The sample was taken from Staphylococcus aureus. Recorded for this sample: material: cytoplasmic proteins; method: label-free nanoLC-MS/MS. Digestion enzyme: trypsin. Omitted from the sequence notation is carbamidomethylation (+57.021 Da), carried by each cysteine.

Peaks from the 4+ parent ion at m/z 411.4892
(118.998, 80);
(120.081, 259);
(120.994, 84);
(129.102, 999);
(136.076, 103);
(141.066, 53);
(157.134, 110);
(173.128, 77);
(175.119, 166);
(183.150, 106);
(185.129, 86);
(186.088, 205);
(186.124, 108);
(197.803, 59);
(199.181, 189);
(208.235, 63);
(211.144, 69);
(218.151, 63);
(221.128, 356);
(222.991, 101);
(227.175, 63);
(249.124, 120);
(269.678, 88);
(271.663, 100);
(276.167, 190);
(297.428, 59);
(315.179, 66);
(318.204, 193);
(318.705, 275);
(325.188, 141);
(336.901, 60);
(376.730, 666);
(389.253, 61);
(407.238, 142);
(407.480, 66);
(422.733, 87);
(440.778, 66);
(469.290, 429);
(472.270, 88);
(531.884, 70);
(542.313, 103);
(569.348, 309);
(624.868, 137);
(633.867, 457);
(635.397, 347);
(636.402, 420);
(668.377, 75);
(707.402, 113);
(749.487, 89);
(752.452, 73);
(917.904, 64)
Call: KTFESIGKPLPNRR
Assignment confidence: firm
Mods: none | Elemental formula: C73H123N23O20 | Calculated monoisotopic mass: 1641.9315 Da | Mass error: -2.3 ppm | Share of listed intensity explained: 37% | Cleavages seen: 8 of 13 | Neutral mass: 1641.928 Da | Stretches of unproven order: K1-T2, S5-I6, P9-L10, P11-R13
Annotation:
m/z 376.730: y6++
m/z 633.867: y11++
m/z 469.290: y8++
m/z 569.348: y10++
m/z 120.081: F immonium
m/z 175.119: y1+
m/z 407.238: precursor-NH3++++
m/z 325.188: LPN internal
m/z 624.868: y11-H2O++
m/z 707.402: y12++
m/z 542.313: y4+
m/z 271.663: y4++
m/z 752.452: y6+
m/z 440.778: y7++